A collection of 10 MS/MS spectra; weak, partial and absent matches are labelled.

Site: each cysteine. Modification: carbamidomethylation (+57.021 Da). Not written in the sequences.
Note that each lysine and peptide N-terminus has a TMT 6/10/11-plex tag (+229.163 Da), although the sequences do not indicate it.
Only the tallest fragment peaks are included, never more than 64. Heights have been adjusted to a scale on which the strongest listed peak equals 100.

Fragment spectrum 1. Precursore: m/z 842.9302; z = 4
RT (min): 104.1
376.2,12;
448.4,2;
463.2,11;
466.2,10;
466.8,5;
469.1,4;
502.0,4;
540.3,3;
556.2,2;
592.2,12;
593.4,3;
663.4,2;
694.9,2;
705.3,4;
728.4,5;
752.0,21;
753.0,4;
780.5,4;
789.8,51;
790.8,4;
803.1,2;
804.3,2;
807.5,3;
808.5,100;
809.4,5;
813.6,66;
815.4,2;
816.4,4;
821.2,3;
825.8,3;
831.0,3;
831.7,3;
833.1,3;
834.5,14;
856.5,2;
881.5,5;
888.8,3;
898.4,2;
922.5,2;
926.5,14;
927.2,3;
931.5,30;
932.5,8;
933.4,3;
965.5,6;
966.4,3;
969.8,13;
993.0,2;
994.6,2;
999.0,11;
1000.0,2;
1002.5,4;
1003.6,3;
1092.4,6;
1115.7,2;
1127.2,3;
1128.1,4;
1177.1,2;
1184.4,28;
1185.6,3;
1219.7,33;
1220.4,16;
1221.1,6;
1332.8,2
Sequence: SEEETS(ph)PLVTHQNPAGPVAIAPELESK
Reliability: 0.70
Other possibilities: SEEETSPLVT(ph)HQNPAGPVAIAPELESK (confidence 0.10); S(ph)EEETSPLVTHQNPAGPVAIAPELESK (confidence 0.10); SEEET(ph)SPLVTHQNPAGPVAIAPELESK (confidence 0.10)
These differ only in where the modification sits.
Annotated peaks for the leading candidate: y1 = 376.2, y2 = 463.2, y3 = 592.2, y4 = 705.3, y5 = 834.5, y6 = 931.5, y6^2 = 466.2, y7 = 1002.5, y8 = 1115.7, b15^2 = 965.5, b20^2 = 1184.4, b21^2 = 1219.7, y5-18 = 816.4, y3 isotope = 593.4, y6 isotope = 932.5, y7 isotope = 1003.6

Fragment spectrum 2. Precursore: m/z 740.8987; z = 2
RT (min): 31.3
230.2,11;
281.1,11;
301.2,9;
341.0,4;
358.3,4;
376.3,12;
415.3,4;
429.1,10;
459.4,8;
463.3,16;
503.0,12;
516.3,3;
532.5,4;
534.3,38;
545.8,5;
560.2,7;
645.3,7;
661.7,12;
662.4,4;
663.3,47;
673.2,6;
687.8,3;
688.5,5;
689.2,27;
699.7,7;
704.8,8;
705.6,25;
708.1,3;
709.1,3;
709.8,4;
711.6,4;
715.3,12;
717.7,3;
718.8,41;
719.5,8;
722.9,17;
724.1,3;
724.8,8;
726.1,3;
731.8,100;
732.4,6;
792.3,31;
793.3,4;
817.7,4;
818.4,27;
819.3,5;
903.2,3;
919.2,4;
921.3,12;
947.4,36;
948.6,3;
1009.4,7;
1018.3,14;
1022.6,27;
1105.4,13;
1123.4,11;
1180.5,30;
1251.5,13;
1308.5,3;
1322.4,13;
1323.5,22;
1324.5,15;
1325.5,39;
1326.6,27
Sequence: AGTTEEEASK
Reliability: 0.99
Modified residues: only the fixed ones; Elemental formula: C56[13C]8H107N13[15N]2O24
Annotated peaks: y1 = 376.3, y2 = 463.3, y3 = 534.3, y4 = 663.3, y5 = 792.3, y6 = 921.3, y7 = 1022.6, y8 = 1123.4, y9 = 1180.5, b1 = 301.2, b4 = 560.2, b5 = 689.2, b6 = 818.4, b7 = 947.4, b8 = 1018.3, b9 = 1105.4, y3-18 = 516.3, y4-18 = 645.3, parent-18^2 = 731.8, y5 isotope = 793.3, b6 isotope = 819.3, b7 isotope = 948.6

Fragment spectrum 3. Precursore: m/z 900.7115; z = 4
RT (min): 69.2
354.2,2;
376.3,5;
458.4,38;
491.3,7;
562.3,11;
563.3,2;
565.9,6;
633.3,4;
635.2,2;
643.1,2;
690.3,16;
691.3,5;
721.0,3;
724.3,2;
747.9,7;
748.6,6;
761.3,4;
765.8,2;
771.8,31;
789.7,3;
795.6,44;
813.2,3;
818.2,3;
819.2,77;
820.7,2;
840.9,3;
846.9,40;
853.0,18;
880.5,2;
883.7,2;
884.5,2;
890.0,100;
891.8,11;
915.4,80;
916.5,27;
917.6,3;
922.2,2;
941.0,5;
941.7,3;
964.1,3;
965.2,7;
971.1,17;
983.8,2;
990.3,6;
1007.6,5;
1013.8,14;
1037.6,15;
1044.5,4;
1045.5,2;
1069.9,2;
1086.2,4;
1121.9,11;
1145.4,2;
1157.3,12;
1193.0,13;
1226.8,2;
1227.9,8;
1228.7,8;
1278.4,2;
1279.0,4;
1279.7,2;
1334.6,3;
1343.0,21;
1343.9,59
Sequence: EEPASGSAATPAAAEKDEAAAATEPGAGAADK
Reliability: 0.99
Modified residues: only the fixed ones; Elemental formula: C143[13C]12H250N37[15N]3O57
Annotated peaks: y1 = 376.3, y2 = 491.3, y3 = 562.3, y4 = 633.3, y5 = 690.3, y6 = 761.3, y8 = 915.4, y8^2 = 458.4, y9 = 1044.5, b16^2 = 964.1, b18^2 = 1086.2, b19^2 = 1121.9, b20^2 = 1157.3, b21^2 = 1193.0, b22^2 = 1227.9, b24^2 = 1343.0, y3 isotope = 563.3, y5 isotope = 691.3, y8 isotope = 916.5, y9 isotope = 1045.5

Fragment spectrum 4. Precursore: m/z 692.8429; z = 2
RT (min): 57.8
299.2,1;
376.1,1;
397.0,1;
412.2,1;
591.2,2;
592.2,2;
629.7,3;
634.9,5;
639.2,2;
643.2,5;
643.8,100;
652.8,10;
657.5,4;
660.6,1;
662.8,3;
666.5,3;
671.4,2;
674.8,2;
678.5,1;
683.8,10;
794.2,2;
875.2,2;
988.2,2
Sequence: S(ph)LGGAVGSASGGR
Reliability: 0.90
Modified residues: phosphorylation on S1; Elemental formula: C50[13C]4H95N17[15N]O22P
Annotated peaks: y4 = 376.1, y7 = 591.2, y11 = 875.2, y12 = 988.2, b1 = 397.0, b6 = 794.2, b2-98 = 412.2, parent-98^2 = 643.8, parent-18^2 = 683.8

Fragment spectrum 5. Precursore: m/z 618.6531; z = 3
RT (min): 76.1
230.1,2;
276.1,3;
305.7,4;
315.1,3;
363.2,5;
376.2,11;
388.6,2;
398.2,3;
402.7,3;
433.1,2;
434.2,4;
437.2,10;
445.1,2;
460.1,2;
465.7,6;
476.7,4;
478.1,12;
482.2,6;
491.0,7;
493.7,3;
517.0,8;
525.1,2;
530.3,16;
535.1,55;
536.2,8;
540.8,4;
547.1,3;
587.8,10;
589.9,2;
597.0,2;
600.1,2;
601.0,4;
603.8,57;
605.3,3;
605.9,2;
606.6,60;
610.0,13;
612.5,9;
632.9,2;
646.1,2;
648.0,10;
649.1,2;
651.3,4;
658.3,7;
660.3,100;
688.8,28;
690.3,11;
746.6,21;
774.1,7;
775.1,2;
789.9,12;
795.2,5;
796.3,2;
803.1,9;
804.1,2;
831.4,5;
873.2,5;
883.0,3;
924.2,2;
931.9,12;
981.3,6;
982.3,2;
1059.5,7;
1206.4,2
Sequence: LDSTQVGEFLGDSTR
Reliability: 0.99
Modified residues: only the fixed ones; Elemental formula: C76[13C]4H129N20[15N]O29
Annotated peaks: y2 = 276.1, y3 = 363.2, y4 = 478.1, y5 = 535.1, y6 = 648.0, y7 = 795.2, y7^2 = 398.2, y8 = 924.2, y9 = 981.3, y9^2 = 491.0, y10^2 = 540.8, b6 = 873.2, b6^2 = 437.2, b7^2 = 465.7, b8 = 1059.5, b8^2 = 530.3, b9 = 1206.4, b9^2 = 603.8, b10^2 = 660.3, b11^2 = 688.8, b12^2 = 746.6, b13^2 = 789.9, b10-18^2 = 651.3, b14-18^2 = 831.4, a1 = 315.1, y13-17^2 or y13-18^2 = 690.3, parent-18^3 = 612.5, y5 isotope = 536.2, y6 isotope = 649.1, y7 isotope = 796.3, y9 isotope = 982.3

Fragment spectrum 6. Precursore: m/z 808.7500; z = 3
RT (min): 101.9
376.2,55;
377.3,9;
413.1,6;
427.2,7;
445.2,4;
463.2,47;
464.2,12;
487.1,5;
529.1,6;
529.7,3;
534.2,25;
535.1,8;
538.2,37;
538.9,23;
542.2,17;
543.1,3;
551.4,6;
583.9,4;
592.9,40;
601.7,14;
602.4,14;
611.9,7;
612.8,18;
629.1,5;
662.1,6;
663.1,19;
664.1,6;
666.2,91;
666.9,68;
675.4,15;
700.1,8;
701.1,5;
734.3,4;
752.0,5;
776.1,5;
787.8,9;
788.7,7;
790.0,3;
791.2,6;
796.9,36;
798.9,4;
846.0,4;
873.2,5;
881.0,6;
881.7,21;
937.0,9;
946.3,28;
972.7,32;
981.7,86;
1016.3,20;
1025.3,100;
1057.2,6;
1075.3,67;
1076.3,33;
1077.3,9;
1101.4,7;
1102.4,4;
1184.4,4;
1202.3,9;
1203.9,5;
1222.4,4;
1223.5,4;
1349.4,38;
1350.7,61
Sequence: NTPSPFVETFPEDAEASK
Reliability: 0.99
Modified residues: only the fixed ones; Elemental formula: C103[13C]8H168N22[15N]2O36
Annotated peaks: y1 = 376.2, y2 = 463.2, y3 = 534.2, y4 = 663.1, y5 = 734.3, y8 = 1075.3, y8^2 = 538.2, y9 = 1222.4, y9^2 = 611.9, y10^2 = 662.1, b3 = 542.2, b4 = 629.1, b6 = 873.2, b8 = 1101.4, b9 = 1202.3, b9^2 = 601.7, b10 = 1349.4, b10^2 = 675.4, b13^2 = 846.0, b14^2 = 881.7, b15^2 = 946.3, b16^2 = 981.7, b17^2 = 1025.3, b2-18 = 427.2, b9-18 = 1184.4, b9-18^2 = 592.9, b10-18^2 = 666.2, b15-18^2 = 937.0, y1 isotope = 377.3, y2 isotope = 464.2, y3 isotope = 535.1, b3 isotope = 543.1, y4 isotope = 664.1, y8 isotope = 1076.3, b8 isotope = 1102.4, y9 isotope = 1223.5

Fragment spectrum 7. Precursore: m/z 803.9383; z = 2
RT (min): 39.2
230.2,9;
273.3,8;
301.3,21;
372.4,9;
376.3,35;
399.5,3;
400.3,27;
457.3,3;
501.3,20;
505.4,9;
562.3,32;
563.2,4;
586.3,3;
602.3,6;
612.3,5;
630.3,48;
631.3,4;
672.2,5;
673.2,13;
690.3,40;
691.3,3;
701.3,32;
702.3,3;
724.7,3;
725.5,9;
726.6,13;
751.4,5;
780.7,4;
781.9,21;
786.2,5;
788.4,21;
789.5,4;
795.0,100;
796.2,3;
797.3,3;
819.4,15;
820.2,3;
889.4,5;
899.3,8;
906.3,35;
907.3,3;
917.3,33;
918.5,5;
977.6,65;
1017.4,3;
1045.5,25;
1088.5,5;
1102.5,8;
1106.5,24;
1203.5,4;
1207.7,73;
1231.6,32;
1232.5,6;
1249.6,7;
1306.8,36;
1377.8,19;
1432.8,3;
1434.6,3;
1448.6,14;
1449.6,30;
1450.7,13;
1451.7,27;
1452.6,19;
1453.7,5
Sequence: AVTEASEQGEK
Reliability: 0.99
Modified residues: only the fixed ones; Elemental formula: C62[13C]8H117N15[15N]2O25
Annotated peaks: y1 = 376.3, y2 = 505.4, y3 = 562.3, y4 = 690.3, y5 = 819.4, y6 = 906.3, y7 = 977.6, y8 = 1106.5, y9 = 1207.7, y10 = 1306.8, b1 = 301.3, b2 = 400.3, b3 = 501.3, b4 = 630.3, b5 = 701.3, b6 = 788.4, b7 = 917.3, b8 = 1045.5, b9 = 1102.5, b10 = 1231.6, y4-18 = 672.2, y8-18 = 1088.5, b4-18 = 612.3, b7-18 = 899.3, a1 = 273.3, a2 = 372.4, a4 = 602.3, a8 = 1017.4, a10 = 1203.5, y4-17 or a5 = 673.2, parent-18^2 = 795.0, y3 isotope = 563.2, b4 isotope = 631.3, y4 isotope = 691.3, b5 isotope = 702.3, b6 isotope = 789.5, y5 isotope = 820.2, y6 isotope = 907.3, b7 isotope = 918.5, b10 isotope = 1232.5

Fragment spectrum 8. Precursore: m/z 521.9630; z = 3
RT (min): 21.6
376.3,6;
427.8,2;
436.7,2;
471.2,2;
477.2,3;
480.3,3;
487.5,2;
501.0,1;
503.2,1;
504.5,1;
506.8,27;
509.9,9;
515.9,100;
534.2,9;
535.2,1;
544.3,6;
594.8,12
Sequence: TTAPGGSASAGTK
Reliability: 0.90
Modified residues: only the fixed ones; Elemental formula: C60[13C]8H116N16[15N]2O23
Annotated peaks: y1 = 376.3, y2 = 477.2, y3 = 534.2, b9^2 = 480.3, b11^2 = 544.3, b12^2 = 594.8, b8-18^2 = 427.8, b9-18^2 = 471.2, b10-18^2 = 506.8, y3 isotope = 535.2

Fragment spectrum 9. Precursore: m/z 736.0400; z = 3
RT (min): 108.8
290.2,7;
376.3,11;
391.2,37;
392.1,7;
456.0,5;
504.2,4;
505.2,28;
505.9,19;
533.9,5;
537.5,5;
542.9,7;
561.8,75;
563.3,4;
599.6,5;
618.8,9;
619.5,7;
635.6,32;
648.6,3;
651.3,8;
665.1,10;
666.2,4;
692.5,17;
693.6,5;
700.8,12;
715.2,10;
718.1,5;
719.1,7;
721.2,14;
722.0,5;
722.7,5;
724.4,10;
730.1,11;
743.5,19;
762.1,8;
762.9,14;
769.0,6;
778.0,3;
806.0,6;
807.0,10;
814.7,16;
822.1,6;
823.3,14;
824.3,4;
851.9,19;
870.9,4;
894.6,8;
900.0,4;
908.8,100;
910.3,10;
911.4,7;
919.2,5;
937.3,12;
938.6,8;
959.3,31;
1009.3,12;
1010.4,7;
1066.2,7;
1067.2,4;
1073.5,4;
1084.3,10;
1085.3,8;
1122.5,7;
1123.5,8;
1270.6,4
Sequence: LGYFAEVLFDTCGITDR
Reliability: 0.99
Modified residues: only the fixed ones; Elemental formula: C97[13C]4H153N22[15N]O30S
Annotated peaks: y3 = 391.2, y4 = 504.2, y6 = 721.2, y8 = 937.3, y9 = 1084.3, y11^2 = 648.6, b3 = 563.3, b6 = 910.3, b7 = 1009.3, b7^2 = 505.2, b8 = 1122.5, b8^2 = 561.8, b9^2 = 635.6, b11^2 = 743.5, b12^2 = 823.3, b13^2 = 851.9, b14^2 = 908.8, b15^2 = 959.3, parent-18^3 = 730.1, y3 isotope = 392.1, b6 isotope = 911.4, b7 isotope = 1010.4, y9 isotope = 1085.3

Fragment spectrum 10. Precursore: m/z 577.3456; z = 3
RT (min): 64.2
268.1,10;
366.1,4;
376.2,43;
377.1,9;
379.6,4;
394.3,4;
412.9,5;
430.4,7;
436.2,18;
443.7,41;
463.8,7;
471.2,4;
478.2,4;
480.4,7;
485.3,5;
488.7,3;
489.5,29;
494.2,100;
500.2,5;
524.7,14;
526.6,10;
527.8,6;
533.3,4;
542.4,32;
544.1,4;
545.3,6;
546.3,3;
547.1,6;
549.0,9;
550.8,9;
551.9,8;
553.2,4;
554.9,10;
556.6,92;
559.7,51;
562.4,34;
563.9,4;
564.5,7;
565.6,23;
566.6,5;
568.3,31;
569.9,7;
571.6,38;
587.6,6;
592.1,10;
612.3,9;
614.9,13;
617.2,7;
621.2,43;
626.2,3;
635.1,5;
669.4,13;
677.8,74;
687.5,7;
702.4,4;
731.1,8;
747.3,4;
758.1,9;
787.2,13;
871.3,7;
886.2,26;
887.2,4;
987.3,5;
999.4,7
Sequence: SLQEALQNQLK
Reliability: 0.90
Modified residues: only the fixed ones; Elemental formula: C70[13C]8H134N18[15N]2O23
Annotated peaks: y1 = 376.2, y2 = 489.5, b4 = 687.5, b5 = 758.1, b5^2 = 379.6, b6^2 = 436.2, b7 = 999.4, b9^2 = 621.2, b10^2 = 677.8, b9-18^2 = 612.3, parent-18^3 = 571.6, y1 isotope = 377.1

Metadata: Sample from Mus musculus. The proteins were cleaved with trypsin. For these spectra the fragmentation method was CID. Low-resolution MS/MS; allow 0.5 m/z on fragment masses.